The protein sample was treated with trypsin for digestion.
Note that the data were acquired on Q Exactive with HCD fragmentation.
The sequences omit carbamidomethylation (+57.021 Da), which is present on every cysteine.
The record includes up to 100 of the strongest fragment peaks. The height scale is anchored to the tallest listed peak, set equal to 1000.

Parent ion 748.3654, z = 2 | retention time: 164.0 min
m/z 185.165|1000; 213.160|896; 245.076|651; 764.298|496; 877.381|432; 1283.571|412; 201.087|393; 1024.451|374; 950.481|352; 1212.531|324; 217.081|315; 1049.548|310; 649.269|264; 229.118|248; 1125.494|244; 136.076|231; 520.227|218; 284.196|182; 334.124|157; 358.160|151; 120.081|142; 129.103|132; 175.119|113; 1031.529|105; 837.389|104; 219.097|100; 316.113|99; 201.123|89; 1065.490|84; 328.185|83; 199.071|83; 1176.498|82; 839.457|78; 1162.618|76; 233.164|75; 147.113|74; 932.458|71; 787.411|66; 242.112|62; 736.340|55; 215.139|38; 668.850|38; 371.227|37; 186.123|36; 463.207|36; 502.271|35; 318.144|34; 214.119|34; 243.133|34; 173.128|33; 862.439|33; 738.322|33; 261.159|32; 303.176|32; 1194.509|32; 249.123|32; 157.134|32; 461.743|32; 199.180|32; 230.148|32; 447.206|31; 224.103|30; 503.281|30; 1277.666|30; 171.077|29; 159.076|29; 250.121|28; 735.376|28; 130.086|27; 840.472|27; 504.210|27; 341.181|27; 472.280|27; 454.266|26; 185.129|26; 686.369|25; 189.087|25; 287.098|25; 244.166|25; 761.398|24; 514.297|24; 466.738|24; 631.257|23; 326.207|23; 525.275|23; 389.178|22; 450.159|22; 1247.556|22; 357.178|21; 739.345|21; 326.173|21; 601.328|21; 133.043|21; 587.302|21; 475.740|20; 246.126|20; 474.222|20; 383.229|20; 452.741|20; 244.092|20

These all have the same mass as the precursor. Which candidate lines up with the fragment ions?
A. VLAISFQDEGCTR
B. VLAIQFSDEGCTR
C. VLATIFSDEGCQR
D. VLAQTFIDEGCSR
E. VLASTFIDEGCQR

Best fit: E

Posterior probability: 99%
What each peak is:
175.119,y1
303.176,y2
463.207,y3
520.227,y4
649.269,y5
764.298,y6
877.381,y7
1024.451,y8
1125.494,y9
1212.531,y10
1283.571,y11
213.160,b2
284.196,b3
371.227,b4
472.280,b5
631.257,y5-18
504.210,y8-17^2
1194.509,y10-18
454.266,b5-18
601.328,b6-18
185.165,a2
157.134,internal-LA-28
159.076,internal-AS
171.077,internal-ST-18
185.129,internal-LA
189.087,internal-ST
201.123,internal-ID-28
217.081,internal-DE-28
229.118,internal-ID
233.164,internal-FI-28
245.076,internal-DE
249.123,internal-TF
261.159,internal-FI
358.160,internal-IDE
120.081,Imm-F
133.043,Imm-C(cam)